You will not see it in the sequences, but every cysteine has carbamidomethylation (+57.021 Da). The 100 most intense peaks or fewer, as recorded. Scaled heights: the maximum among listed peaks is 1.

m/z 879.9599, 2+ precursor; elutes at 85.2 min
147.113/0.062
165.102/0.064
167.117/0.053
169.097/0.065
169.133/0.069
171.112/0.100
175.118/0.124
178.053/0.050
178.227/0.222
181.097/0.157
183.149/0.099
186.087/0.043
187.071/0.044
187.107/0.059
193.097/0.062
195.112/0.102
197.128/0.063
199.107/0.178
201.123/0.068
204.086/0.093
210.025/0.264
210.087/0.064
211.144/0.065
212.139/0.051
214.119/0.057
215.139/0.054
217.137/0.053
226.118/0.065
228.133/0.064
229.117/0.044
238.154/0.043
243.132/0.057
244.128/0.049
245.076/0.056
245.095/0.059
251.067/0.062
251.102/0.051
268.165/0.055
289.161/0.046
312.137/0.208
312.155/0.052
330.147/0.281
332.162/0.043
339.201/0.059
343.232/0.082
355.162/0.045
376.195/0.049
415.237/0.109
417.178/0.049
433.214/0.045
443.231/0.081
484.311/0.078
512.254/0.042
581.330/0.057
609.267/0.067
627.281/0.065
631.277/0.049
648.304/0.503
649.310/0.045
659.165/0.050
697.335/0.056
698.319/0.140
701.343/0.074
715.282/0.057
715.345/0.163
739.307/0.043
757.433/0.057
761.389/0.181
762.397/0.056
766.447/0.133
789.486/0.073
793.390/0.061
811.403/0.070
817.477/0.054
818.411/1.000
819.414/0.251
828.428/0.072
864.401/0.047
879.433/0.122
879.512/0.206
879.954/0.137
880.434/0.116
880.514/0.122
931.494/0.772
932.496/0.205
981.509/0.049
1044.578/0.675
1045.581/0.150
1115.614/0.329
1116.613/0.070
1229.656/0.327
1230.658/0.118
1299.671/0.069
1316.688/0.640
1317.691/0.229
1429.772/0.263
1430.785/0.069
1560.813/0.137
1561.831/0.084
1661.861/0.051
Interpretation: PTMLSNALLGIGGTGGGSR, probability 99%
Modified residues: none | Elemental formula: C73H127N23O25S | Share of listed intensity explained: 68% | Measured neutral mass: 1757.905 Da | Residues the ladder does not order: G12-T14, G16-S18
What each peak is:
171.112,a2
175.118,y1
181.097,b2-H2O
186.087,internal NA
199.107,b2
201.123,internal LS
228.133,internal GIG
312.137,b3-H2O
330.147,b3
332.162,internal MLS
376.195,y4
415.237,a4
433.214,y5
443.231,b4
512.254,b5-H2O
627.281,b6-NH3
631.277,y8-NH3
648.304,y8
649.310,y8 13C
697.335,b7-H2O
698.319,b7-NH3
715.345,b7
761.389,y9
762.397,y9 13C
811.403,b8-NH3
818.411,y10
819.414,y10 13C
828.428,b8
879.954,precursor++
931.494,y11
932.496,y11 13C
981.509,b10-NH3
1044.578,y12
1045.581,y12 13C
1115.614,y13
1116.613,y13 13C
1229.656,y14
1230.658,y14 13C
1299.671,y15-NH3
1316.688,y15
1317.691,y15 13C
1429.772,y16
1430.785,y16 13C
1560.813,y17
1661.861,y18

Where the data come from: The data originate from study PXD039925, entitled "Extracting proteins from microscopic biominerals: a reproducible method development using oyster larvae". The biological material was derived from Magallana hongkongensis. Experimental condition: material: larval shell; time: larva. Digestion enzyme: trypsin. Instrument = Orbitrap Fusion Lumos; fragmentation = HCD.